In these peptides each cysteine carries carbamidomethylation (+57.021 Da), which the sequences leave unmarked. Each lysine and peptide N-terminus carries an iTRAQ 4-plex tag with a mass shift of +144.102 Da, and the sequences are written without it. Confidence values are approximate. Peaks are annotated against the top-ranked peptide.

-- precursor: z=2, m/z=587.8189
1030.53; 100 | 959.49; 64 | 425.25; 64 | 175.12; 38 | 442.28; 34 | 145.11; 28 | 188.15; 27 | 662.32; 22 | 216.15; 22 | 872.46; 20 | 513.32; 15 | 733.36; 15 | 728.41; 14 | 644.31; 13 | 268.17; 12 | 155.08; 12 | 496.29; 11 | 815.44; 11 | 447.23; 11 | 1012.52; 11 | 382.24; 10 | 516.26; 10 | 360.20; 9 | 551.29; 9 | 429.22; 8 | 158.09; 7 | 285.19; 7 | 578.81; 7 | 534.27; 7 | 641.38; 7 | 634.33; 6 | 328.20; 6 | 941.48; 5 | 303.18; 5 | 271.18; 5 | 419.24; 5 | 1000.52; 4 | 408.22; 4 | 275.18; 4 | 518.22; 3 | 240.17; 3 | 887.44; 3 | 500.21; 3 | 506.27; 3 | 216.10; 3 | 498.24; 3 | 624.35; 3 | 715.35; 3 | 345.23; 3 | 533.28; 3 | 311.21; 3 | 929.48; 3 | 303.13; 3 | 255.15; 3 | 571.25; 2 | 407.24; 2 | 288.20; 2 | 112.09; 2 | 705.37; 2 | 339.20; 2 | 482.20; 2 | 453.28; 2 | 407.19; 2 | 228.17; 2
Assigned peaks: 175.12 -> y1, 288.20 -> y2, 345.23 -> y3, 442.28 -> y4, 513.32 -> y5, 641.38 -> y6, 728.41 -> y7, 815.44 -> y8, 408.22 -> y8^2+, 872.46 -> y9, 959.49 -> y10, 216.15 -> b1, 303.18 -> b2, 360.20 -> b3, 447.23 -> b4, 534.27 -> b5, 662.32 -> b6, 733.36 -> b7, 887.44 -> b9, 1000.52 -> b10, 158.09 -> y1-NH3, 271.18 -> y2-NH3, 328.20 -> y3-NH3, 425.25 -> y4-NH3, 496.29 -> y5-NH3, 624.35 -> y6-NH3, 941.48 -> y10-H2O, 429.22 -> b4-H2O, 516.26 -> b5-H2O, 644.31 -> b6-H2O, 715.35 -> b7-H2O, 188.15 -> a1, 275.18 -> a2, 419.24 -> a4, 506.27 -> a5, 634.33 -> a6, 705.37 -> a7, 578.81 -> parent-H2O^2+, 155.08 -> internal PG, 216.10 -> internal SQ, 268.17 -> internal PGL, 303.13 -> internal SSQ, 339.20 -> internal APGL, 112.09 -> immonium R-NH3, 145.11 -> intact tag
First choice: ASGSSQAPGLR
Chance of being right: 99%
Other possibilities: nothing close
Modifications: only the fixed ones | Molecular formula: C45[13C]3H83N16[15N]O17 | Calculated mass: 1173.6224 Da | Mass error: +0.7 ppm | Bonds covered: 10 of 10 | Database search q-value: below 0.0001 | Source protein: A-kinase anchor protein 3 (Akap3, O88987) | Location: 203-213 | Precursor neutral mass: 1173.623 Da

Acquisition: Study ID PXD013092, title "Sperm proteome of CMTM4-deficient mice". Sampled organism(s): Mus musculus. Sample conditions: material: sperm; itraq mix: Cmtm4 knockout and wild type. Protease for the digest: trypsin. Spectra were acquired on Q Exactive.